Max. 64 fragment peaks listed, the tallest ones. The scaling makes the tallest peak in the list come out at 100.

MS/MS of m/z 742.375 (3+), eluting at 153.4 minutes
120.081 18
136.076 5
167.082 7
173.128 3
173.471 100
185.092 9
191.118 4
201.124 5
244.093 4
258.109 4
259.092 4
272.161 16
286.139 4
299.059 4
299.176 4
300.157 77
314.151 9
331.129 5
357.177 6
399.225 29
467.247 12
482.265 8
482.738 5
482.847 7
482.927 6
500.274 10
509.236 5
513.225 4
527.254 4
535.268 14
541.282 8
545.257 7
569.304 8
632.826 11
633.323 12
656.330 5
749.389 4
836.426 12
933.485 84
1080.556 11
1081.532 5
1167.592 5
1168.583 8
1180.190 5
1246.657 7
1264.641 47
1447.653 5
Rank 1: [Formyl]-SALVTSSSSLPSFPSTLSWSR
Estimated confidence: likely
Next best: S[Formyl]ALVTSSSSLPSFPSTLSWSR (long shot)
Source protein: ARF GTPase-activating protein GIT2 (GIT2, Q14161) | Organism: Homo sapiens
Marked peaks (top candidate): y4 at 535.27 | y6 at 749.39 | y7 at 836.43 | y8 at 933.49 | y8 2+ at 467.25 | y9 at 1080.56 | y10 at 1167.59 | y11 at 1264.64 | y11 2+ at 632.83 | b3 at 300.16 | b4 at 399.23 | b5 at 500.27 | b5-H2O at 482.27 | b6-H2O at 569.30 | b7-H2O at 656.33 | a3 at 272.16 | internal PS-H2O at 167.08 | internal VT-CO at 173.13 | internal PS at 185.09 | internal VT at 201.12 | internal PST at 286.14 | F immonium at 120.08 | y11 2+ M+1 at 633.32

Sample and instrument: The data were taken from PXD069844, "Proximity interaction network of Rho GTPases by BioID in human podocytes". The sample comes from Homo sapiens. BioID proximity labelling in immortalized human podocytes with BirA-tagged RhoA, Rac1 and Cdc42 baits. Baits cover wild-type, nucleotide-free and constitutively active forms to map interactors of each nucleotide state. Conditions of this sample: material: immortalized podocytes, streptavidin pulldown; treatment: BioID bait Rac1; genotype: nucleotide-free mutant. The proteins had been digested by trypsin. Spectra from Orbitrap Fusion.